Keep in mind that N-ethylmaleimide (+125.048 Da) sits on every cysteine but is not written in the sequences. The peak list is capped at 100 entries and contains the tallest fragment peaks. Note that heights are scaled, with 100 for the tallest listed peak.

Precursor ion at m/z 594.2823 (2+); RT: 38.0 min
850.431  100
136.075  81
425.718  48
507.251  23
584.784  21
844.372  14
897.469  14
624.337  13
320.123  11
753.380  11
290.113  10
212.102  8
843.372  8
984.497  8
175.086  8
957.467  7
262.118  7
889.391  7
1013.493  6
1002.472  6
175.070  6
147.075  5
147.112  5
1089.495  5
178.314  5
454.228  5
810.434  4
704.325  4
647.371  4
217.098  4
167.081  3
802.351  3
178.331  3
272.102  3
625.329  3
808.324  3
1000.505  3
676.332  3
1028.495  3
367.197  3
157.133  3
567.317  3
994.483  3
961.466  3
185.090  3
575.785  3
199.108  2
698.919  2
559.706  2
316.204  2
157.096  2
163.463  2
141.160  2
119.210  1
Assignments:
147.112 y1
367.197 y3
454.228 y4
567.317 y5
624.337 y6
753.380 y7
850.431 y8
425.718 y8^2+
1013.493 y9
507.251 y9^2+
175.070 b2
320.123 b3-18
147.075 a2
136.075 imm. Y
ID: SSYPEGLSGYK
P(correct): 0.99
Elemental formula: C53H78N12O19
Calculated monoisotopic mass: 1186.5506 Da
Mass error: -0.5 ppm
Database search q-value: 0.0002
Precursor neutral mass: 1186.550 Da

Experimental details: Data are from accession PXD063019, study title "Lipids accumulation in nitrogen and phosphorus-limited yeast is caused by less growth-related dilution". Organisms in this study: Yarrowia lipolytica and Rhodotorula toruloides. For digestion, trypsin was used. The peptide ions were fragmented by HCD.